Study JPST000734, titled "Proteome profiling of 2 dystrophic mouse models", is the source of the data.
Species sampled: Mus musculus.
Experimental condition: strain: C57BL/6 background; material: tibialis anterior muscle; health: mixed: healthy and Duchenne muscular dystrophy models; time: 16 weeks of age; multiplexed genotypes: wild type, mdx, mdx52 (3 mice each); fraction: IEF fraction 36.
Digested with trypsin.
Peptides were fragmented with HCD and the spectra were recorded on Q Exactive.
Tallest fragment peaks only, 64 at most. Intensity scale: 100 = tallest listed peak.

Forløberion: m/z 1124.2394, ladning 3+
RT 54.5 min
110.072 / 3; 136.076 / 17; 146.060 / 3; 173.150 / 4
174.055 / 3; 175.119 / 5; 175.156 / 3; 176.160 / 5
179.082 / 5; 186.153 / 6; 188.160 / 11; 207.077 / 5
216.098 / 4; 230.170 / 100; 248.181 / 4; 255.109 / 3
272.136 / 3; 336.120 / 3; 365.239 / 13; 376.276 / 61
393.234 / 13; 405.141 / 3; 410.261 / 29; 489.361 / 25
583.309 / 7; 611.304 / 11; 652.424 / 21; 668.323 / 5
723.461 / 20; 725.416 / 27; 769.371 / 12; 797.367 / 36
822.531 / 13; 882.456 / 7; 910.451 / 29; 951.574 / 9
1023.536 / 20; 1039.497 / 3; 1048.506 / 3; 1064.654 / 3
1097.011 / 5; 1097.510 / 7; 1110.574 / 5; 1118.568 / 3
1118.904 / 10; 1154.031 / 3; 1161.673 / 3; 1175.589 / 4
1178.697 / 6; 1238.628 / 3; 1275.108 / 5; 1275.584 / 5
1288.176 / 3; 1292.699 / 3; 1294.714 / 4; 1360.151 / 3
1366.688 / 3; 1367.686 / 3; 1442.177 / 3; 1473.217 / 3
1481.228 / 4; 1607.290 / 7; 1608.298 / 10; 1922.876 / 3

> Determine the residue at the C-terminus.
The residue is lysine (K).

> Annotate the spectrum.
376.28: y1 +K[+229.1629], 489.36: y2 +L, 652.42: y3 +Y, 723.46: y4 +A, 822.53: y5 +V, 951.57: y6 +E, 1064.65: y7 +I, 1178.70: y8 +N, 725.42: y10^2 +RD, 393.23: b1 +[+229.1629]-Y, 611.30: b2 +W[+31.9898], 668.32: b3 +G, 797.37: b4 +E, 910.45: b5 +I, 1023.54: b6 +I, 1110.57: b7 +S, 1238.63: b8 +Q, 1366.69: b9 +Q, 1039.50: b14^2, 1097.01: b15^2 +D, 1154.03: b16^2 +N, 1360.15: b20^2, 1161.67: y8-17, 1481.23: y22-17^2, 365.24: a1, 583.31: a2, 769.37: a4, 882.46: a5, 1118.57: precursor-17^3, 216.10: internal SQ, 272.14: internal DR, 405.14: internal W[+31.9898]GE, 136.08: imm. Y, 230.17: tag ion, 1097.51: b15^2 iso1, 1118.90: precursor-17^3 iso1, 1367.69: b9 iso1

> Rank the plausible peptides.
[+229.1629]-YW[+31.9898]GEIISQQYNYDRDNIEVAYLK[+229.1629], probable

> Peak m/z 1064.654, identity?
The m/z 1064.654 peak is y7, meaning the last 7 residues (IEVAYLK), charge 1+.

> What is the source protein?
Insulin-degrading enzyme (Ide, Q9JHR7), residues 907 to 929.

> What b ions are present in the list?
b1, b2, b3, b4, b5, b6, b7, b8, b9, b14, b15, b16 and b20.

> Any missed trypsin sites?
1 in total, after R14.